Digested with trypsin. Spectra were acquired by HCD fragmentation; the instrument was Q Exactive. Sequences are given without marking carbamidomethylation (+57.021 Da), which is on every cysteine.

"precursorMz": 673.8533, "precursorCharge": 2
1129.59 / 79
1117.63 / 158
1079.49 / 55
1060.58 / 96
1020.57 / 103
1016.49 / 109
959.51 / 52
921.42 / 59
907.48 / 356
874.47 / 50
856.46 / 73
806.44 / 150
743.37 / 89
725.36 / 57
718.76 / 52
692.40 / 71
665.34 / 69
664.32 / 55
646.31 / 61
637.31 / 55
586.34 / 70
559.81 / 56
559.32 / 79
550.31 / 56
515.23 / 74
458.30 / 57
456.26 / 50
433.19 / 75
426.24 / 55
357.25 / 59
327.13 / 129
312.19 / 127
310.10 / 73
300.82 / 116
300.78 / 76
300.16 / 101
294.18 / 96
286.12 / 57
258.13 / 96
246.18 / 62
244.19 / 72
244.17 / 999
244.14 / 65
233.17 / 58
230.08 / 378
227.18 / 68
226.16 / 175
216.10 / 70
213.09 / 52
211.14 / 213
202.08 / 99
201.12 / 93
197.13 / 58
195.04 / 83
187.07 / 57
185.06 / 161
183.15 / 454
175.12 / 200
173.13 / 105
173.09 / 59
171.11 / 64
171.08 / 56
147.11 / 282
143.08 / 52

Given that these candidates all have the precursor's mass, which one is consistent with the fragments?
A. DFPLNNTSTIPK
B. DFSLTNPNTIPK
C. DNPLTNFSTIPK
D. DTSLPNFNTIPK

DNPLTNFSTIPK, choice C.

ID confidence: secure
Marked peaks: 147.11 y(1); 183.15 int. PL-CO; 202.08 a(2); 211.14 int. PL; 216.10 int. TN; 226.16 y(2)-H2O; 230.08 b(2); 244.17 y(2); 294.18 int. PLT-H2O; 310.10 b(3)-NH3; 312.19 int. PLT; 327.13 b(3); 357.25 y(3); 458.30 y(4); 550.31 y(10)-H2O++; 559.32 y(10)++; 665.34 precursor-NH3++; 692.40 y(6); 806.44 y(7); 907.48 y(8); 1020.57 y(9); 1117.63 y(10)